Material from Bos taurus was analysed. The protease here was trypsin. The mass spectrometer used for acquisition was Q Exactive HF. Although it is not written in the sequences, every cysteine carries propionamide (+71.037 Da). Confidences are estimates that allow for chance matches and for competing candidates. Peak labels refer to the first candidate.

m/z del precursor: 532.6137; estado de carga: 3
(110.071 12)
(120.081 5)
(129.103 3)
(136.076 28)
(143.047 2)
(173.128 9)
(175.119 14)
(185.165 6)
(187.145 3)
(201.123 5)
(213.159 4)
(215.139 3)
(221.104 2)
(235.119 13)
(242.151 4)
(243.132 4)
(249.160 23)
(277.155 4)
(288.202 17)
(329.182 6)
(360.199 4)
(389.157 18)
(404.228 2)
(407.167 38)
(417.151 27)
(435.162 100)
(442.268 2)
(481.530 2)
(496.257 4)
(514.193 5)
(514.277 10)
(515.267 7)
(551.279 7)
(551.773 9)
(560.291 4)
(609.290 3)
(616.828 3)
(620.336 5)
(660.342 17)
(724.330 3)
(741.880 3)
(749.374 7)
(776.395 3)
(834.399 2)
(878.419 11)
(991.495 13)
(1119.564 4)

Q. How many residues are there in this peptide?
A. Residue count: 13.

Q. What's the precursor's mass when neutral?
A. The expression (m/z − 1.00728) × 3 evaluates to 1594.819 Da.

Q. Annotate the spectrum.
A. 175.119 [y1] | 620.336 [y5] | 749.374 [y6] | 878.419 [y7] | 991.495 [y8] | 496.257 [y8²⁺] | 1119.564 [y9] | 560.291 [y9²⁺] | 616.828 [y10²⁺] | 660.342 [y11²⁺] | 741.880 [y12²⁺] | 277.155 [b2] | 551.279 [y9-H2O²⁺] | 551.773 [y9-NH3²⁺] | 249.160 [a2] | 329.182 [internal SLQ] | 442.268 [internal SLQL] | 136.076 [Y immonium]

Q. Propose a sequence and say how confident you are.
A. LYSLQLEEETSKR, 0.99

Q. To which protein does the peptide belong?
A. Peptide chain release factor 1-like, mitochondrial (MTRF1L, Q2KI15), residues 295 to 307.

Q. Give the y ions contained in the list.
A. y1, y5, y6, y7, y8, y9, y10, y11 and y12.